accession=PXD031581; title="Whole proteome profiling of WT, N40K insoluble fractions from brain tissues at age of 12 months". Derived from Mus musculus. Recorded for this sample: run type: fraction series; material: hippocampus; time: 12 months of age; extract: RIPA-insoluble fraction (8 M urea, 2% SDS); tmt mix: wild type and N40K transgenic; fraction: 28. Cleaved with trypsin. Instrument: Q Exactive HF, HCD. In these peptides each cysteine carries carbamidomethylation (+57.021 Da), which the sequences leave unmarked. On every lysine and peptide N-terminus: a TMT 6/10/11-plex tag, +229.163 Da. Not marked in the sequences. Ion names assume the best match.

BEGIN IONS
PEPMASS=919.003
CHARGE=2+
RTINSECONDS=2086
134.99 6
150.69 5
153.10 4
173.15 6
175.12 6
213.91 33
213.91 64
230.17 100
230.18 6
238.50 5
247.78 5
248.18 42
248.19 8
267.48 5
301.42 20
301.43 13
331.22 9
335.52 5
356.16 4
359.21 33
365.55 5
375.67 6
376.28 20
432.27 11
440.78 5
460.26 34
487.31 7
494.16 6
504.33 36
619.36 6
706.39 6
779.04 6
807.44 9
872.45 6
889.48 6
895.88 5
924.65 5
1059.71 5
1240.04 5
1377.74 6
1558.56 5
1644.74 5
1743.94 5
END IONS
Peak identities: 230.17 whole tag, 331.22 a1, 359.21 b1, 376.28 y1, 432.27 a2, 460.26 b2, 487.31 y2-NH3, 504.33 y2, 619.36 y3, 706.39 y4, 807.44 y5, 1377.74 y11
Proposed peptide: ETPTTSAITSDQK - confident, 99%
Modifications: only the fixed ones | Formula: C72[13C]8H135N17[15N]2O29 | Calculated mass: 1835.9882 Da | Share of listed intensity explained: 47% | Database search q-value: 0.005 | Protein: Protein FAM234B (Fam234b, Q8BYI8) | Species: Mus musculus